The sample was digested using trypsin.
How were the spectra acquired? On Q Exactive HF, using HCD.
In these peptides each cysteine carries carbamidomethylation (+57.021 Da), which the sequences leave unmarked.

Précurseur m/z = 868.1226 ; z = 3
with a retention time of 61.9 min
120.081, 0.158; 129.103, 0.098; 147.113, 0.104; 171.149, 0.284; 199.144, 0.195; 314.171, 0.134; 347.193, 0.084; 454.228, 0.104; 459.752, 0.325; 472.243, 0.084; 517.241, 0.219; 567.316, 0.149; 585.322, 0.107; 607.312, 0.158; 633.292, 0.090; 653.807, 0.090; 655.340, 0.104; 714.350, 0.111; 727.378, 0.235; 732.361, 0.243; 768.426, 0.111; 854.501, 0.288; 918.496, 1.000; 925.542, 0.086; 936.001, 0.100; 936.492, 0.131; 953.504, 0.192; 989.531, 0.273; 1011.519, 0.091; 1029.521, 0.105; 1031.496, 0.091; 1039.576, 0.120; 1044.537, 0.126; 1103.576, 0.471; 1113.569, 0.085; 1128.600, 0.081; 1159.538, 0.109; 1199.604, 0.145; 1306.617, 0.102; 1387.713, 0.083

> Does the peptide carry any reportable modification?
Yes, it carries oxidation on M7 and oxidation on M21.

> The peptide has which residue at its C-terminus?
Lysine (K)

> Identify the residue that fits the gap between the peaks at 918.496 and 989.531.
Taking the difference yields 71.035, in agreement with alanine (A), residue mass 71.037.

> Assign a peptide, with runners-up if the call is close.
1. VVDASIM[+15.9949]PSIVSGNLNAPTIM[+15.9949]IAEK | 99%

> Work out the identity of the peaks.
147.113 [y1], 347.193 [y3], 607.312 [y5], 918.496 [y8], 459.752 [y8++], 989.531 [y9], 1103.576 [y10], 1387.713 [y13], 936.001 [y18++], 199.144 [b2], 314.171 [b3], 472.243 [b5], 585.322 [b6], 732.361 [b7], 1029.521 [b10], 1128.600 [b11], 129.103 [y1-H2O], 854.501 [y8-CH4SO], 1039.576 [y10-CH4SO], 454.228 [b5-H2O], 567.316 [b6-H2O], 714.350 [b7-H2O], 1011.519 [b10-H2O], 171.149 [a2]

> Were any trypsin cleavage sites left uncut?
None were missed.

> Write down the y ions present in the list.
y1, y3, y5, y8, y9, y10, y13 and y18.

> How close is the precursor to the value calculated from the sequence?
Taking 868.1204 as the calculated m/z, the error equals +2.5 ppm.

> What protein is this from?
Choline dehydrogenase (CHDH, A0A8D3AK00), residues 577 to 601; number of other genes with the same peptide: 2.